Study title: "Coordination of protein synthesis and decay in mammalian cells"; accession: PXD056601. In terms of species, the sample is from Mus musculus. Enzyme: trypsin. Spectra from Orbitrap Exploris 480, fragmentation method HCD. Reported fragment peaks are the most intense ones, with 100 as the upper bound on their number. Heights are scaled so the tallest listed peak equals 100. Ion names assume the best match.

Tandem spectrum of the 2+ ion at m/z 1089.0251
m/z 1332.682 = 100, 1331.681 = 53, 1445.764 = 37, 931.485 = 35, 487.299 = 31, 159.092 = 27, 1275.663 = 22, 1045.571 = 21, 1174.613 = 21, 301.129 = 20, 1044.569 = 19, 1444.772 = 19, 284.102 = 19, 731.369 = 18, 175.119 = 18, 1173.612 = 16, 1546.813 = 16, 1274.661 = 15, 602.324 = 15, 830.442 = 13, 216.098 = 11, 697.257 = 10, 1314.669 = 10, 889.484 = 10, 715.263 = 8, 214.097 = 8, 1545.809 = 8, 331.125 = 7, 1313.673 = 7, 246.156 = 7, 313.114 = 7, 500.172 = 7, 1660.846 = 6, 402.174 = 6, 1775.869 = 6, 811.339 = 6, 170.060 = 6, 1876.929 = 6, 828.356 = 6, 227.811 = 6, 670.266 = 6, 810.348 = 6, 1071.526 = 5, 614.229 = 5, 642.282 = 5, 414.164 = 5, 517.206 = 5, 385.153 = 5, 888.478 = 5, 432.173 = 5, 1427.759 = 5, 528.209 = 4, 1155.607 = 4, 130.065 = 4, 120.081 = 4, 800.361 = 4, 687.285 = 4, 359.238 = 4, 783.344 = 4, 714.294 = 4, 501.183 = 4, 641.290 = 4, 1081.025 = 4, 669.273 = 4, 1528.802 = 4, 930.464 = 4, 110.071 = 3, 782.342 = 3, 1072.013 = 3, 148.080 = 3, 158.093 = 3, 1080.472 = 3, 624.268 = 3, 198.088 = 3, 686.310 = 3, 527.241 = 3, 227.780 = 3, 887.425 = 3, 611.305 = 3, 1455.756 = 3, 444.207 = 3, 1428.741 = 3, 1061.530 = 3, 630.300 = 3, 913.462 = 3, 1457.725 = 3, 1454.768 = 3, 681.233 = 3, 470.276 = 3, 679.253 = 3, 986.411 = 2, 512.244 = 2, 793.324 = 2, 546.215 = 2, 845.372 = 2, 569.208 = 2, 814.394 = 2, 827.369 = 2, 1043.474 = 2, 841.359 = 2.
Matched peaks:
y1-NH3 158.093
imm. W 159.092
y1 175.119
internal NT-H2O 198.088
internal NT 216.098
y2 246.156
b2-NH3 284.102
b2 301.129
internal NTD-H2O 313.114
internal NTD 331.125
y3 359.238
b3-NH3 385.153
b3 402.174
y4-NH3 470.276
y4 487.299
b4-NH3 500.172
b4 517.206
y5 602.324
b5-H2O 614.229
b6-H2O 715.263
y6 731.369
b7-H2O 828.356
y7 830.442
y8-H2O 913.462
y8 931.485
b9-H2O 986.411
y9 1044.569
y9 isotope 1045.571
y10-H2O 1155.607
y10 1173.612
y10 isotope 1174.613
y11 1274.661
y11 isotope 1275.663
y12-H2O 1313.673
y12-NH3 1314.669
y12 1331.681
y13 1444.772
y14-NH3 1528.802
y14 1545.809
y15 1660.846
y16 1775.869
y17 1876.929
ID: WNTDN[+0.9840]TLGTEITVEDQLAR
Confidence: tentative
Could also be: WNTDNTLGTEITVEDQLAR as its M+1 isotope [tentative]
Organism: Mus musculus